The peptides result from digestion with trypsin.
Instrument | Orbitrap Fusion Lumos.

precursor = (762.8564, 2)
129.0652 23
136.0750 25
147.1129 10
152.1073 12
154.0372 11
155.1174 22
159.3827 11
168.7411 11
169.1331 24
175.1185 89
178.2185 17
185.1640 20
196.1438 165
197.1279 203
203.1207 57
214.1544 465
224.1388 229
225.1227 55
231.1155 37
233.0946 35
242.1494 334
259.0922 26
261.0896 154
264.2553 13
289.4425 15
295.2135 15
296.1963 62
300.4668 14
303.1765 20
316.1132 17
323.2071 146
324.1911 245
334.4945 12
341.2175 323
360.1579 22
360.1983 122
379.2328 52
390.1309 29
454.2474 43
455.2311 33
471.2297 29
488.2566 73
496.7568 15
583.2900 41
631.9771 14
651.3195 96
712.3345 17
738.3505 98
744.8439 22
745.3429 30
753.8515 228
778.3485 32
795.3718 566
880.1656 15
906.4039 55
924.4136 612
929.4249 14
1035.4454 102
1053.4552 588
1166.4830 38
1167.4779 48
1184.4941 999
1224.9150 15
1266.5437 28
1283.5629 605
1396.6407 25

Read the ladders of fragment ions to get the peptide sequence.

For precursor m/z 762.8564 and charge 2+: neutral mass 1523.698 Da.

y ladder, read from the C-terminal end, beginning with water plus a proton (19.018):
y1 175.1185: +156.1007 = R
y2 303.1765: +128.0580 = Q
y3 360.1983: +57.0218 = G
y4 488.2566: +128.0583 = Q
y5 651.3195: +163.0629 = Y
y6 738.3505: +87.0310 = S
y7 795.3718: +57.0213 = G
y8 924.4136: +129.0418 = E
y9 1053.4552: +129.0416 = E
y10 1184.4941: +131.0389 = M
y11 1283.5629: +99.0688 = V
y12 1396.6407: +113.0778 = L/I
The gap from the last y ion to the whole peptide (MH+) is 128.06, which corresponds to Q

The b-ion series, read from the N-terminus, with a start of 1.007 (one proton):
b2 242.1494: +241.1421 = possibly L/I + Q
b3 341.2175: +99.0681 = V

For the matched peptide, QLVMEEGSYQGQR, the calculated mass is 1523.704 Da. Telling L from I takes more than these masses.

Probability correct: 99%
Ions assigned: 136.0750 imm. Y | 175.1185 y1 | 203.1207 int(VM-CO) | 214.1544 a2 | 224.1388 b2-H2O | 225.1227 b2-NH3 | 231.1155 int(VM) | 233.0946 int(ME-CO) | 242.1494 b2 | 259.0922 int(EE) | 261.0896 int(ME) | 303.1765 y2 | 316.1132 int(EEG) | 323.2071 b3-H2O | 324.1911 b3-NH3 | 341.2175 b3 | 360.1579 int(VME) | 360.1983 y3 | 390.1309 int(MEE) | 454.2474 b4-H2O | 455.2311 b4-NH3 | 471.2297 y4-NH3 | 488.2566 y4 | 583.2900 b5-H2O | 651.3195 y5 | 712.3345 b6-H2O | 738.3505 y6 | 753.8515 precursor-H2O++ | 778.3485 y7-NH3 | 795.3718 y7 | 906.4039 y8-H2O | 924.4136 y8 | 1035.4454 y9-H2O | 1053.4552 y9 | 1166.4830 y10-H2O | 1167.4779 y10-NH3 | 1184.4941 y10 | 1266.5437 y11-NH3 | 1283.5629 y11 | 1396.6407 y12